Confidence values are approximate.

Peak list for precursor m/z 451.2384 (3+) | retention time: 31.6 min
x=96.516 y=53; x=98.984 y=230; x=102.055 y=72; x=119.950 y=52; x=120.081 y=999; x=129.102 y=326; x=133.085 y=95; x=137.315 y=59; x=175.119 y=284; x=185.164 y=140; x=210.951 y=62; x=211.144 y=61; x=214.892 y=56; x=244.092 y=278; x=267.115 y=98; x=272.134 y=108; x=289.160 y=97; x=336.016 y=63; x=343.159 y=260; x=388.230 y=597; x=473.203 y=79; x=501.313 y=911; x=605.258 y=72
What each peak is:
175.119  y1 +R
289.160  y2 +N
388.230  y3 +V
501.313  y4 +I
244.092  b2 +NE
343.159  b3 +V
605.258  b5 +FD
272.134  y2-NH3
473.203  b4-NH3
102.055  immonium E
120.081  immonium F
Proposed sequence: NEVFDFVIVNR
Match probability: 99%
Other candidates: none close
PTMs: none | Theoretical neutral mass: 1350.6932 Da | Precursor mass error: +0.1 ppm | Backbone bonds with an ion: 7 of 10 | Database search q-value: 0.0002 | Observed mass: 1350.693 Da

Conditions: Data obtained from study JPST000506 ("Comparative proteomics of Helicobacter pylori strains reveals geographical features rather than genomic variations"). Sample conditions: organism: Helicobacter pylori. Enzyme used for proteolysis: trypsin.